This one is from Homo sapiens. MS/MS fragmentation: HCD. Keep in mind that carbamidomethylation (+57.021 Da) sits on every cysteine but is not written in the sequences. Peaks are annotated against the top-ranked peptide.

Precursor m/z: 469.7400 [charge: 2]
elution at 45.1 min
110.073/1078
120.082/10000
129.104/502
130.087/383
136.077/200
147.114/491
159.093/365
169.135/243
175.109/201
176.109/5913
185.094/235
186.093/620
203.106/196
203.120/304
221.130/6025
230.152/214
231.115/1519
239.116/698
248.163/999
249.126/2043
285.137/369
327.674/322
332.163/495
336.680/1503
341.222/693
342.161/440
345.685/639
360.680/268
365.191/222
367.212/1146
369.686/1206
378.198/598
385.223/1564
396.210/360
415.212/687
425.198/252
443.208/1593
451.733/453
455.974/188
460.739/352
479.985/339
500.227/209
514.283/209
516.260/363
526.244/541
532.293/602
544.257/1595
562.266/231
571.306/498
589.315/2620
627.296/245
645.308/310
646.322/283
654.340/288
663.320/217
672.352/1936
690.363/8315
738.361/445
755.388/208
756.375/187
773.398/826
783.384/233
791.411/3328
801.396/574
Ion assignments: 147.114 y1 +K, 248.163 y2 +T, 385.223 y3 +H, 532.293 y4 +F, 589.315 y5 +G, 690.363 y6 +T, 345.685 y6²⁺, 791.411 y7 +T, 396.210 y7²⁺, 249.126 b2 +FT, 129.104 y1-H2O, 130.087 y1-NH3, 230.152 y2-H2O, 367.212 y3-H2O, 514.283 y4-H2O, 571.306 y5-H2O, 672.352 y6-H2O, 336.680 y6-H2O²⁺, 773.398 y7-H2O, 231.115 b2-H2O, 332.163 b3-H2O, 221.130 a2, 460.739 precursor-H2O²⁺, 175.109 TT-CO internal, 185.094 TT-H2O internal, 203.106 TT internal, 239.116 HT internal, 285.137 FH internal, 342.161 GFH internal, 443.208 TGFH internal, 110.073 H immonium, 120.082 F immonium
Best hit: FTTGFHTK
P(correct): 90%
PTMs: none
Error: -0.3 ppm
Share of listed intensity explained: 73%
Measured neutral mass: 937.465 Da